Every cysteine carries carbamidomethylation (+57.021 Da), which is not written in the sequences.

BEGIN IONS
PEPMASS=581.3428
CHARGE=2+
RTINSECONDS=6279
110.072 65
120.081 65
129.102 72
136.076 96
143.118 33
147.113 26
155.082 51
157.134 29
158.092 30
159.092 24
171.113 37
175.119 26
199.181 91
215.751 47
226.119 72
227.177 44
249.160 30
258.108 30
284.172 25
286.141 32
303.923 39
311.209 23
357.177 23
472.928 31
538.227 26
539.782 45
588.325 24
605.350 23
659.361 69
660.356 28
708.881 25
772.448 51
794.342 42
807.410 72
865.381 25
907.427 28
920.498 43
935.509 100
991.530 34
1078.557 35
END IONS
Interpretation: LLYLANWIR
Match confidence: 0.99
Formula: C57H88N14O12 | Precursor mass error: +0.4 ppm | Matched intensity: 32% | Bonds covered: 5 of 8 | Protein's organism: Mus musculus | Observed mass: 1160.671 Da
Fragment matches:
| m/z | ion |
|---|---|
| 136.076 | imm(Y) |
| 158.092 | y1-NH3 |
| 159.092 | imm(W) |
| 175.119 | y1 |
| 199.181 | a2 |
| 227.177 | b2 |
| 588.325 | y4 |
| 659.361 | y5 |
| 772.448 | y6 |
| 935.509 | y7 |

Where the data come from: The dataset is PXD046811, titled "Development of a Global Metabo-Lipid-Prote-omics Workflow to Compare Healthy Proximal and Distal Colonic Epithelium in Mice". Sample species: Mus musculus. Sample conditions: genotype: wild type; health: healthy. The digestion used trypsin. Run on Q Exactive HF-X, fragmented with HCD.